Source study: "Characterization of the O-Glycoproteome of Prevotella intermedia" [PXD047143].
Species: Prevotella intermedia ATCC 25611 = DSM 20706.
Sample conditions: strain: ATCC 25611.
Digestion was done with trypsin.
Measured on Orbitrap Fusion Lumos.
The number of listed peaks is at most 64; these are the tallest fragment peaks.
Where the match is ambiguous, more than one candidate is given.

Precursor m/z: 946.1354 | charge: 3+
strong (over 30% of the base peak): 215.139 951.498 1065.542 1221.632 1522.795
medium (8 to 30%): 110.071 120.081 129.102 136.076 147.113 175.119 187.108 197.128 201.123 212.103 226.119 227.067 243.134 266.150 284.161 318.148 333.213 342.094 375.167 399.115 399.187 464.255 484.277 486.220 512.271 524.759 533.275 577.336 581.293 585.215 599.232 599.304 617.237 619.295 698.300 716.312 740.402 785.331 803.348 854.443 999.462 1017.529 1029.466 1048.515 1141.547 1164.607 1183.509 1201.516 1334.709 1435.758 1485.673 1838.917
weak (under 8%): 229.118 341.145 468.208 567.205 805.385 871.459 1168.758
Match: IEDDGSVSPVSDISTLGVNPNYLMK(+58.01)K 75%
Fragment assignments: 147.113 (y1), 333.213 (y2), 464.255 (y3), 577.336 (y4), 740.402 (y5), 854.443 (y6), 951.498 (y7), 1065.542 (y8), 533.275 (y8^2), 1164.607 (y9), 1221.632 (y10), 1334.709 (y11), 1435.758 (y12), 1522.795 (y13), 1017.529 (y18^2), 243.134 (b2), 617.237 (b6), 716.312 (b7), 803.348 (b8), 999.462 (b10), 1201.516 (b12), 129.102 (y1-H2O), 1048.515 (y8-NH3), 524.759 (y8-NH3^2), 599.232 (b6-H2O), 698.300 (b7-H2O), 785.331 (b8-H2O), 1183.509 (b12-H2O), 215.139 (a2), 187.108 (internal-SV), 197.128 (internal-PV), 201.123 (internal-IS), 212.103 (internal-NP), 229.118 (internal-DI), 266.150 (internal-VSP-H2O), 284.161 (internal-VSP), 318.148 (internal-MK(+58.01)), 375.167 (internal-PNY), 399.187 (internal-PVSD), 512.271 (internal-PVSDI), 599.304 (internal-PVSDIS), 619.295 (internal-PNYLM), 136.076 (immonium Y)